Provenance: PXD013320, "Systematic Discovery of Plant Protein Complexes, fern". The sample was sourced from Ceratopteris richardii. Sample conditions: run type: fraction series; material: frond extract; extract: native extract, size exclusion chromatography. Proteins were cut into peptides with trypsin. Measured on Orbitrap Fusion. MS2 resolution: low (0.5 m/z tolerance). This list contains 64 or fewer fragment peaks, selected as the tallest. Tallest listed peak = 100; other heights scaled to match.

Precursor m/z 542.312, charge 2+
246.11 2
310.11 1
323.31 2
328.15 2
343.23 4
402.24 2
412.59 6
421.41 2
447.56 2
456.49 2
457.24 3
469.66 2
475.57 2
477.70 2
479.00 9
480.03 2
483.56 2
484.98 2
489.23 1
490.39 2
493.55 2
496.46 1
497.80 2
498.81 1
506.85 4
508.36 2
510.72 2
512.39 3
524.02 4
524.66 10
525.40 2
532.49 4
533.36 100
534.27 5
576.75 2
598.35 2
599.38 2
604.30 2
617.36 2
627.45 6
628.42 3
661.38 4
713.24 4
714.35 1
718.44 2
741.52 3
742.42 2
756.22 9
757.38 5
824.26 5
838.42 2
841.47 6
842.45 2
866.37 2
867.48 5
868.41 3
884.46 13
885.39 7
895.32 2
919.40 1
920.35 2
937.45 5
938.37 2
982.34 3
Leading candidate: AKQEGNLPVK
Confidence in the match: 0.99
Modified residues: none | Matched intensity: 58% | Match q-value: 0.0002 | Neutral mass: 1082.609 Da
Fragment ions:
- b3, 328.15
- y3, 343.23
- b4, 457.24
- y9^2, 506.85
- p-H2O^2, 533.36
- y6, 627.45
- b7, 741.52
- b7 M+1, 742.42
- y7, 756.22
- y7 M+1, 757.38
- b8, 838.42
- y8-NH3, 867.48
- y8-NH3 M+1, 868.41
- y8, 884.46
- y8 M+1, 885.39
- b9, 937.45
- b9 M+1, 938.37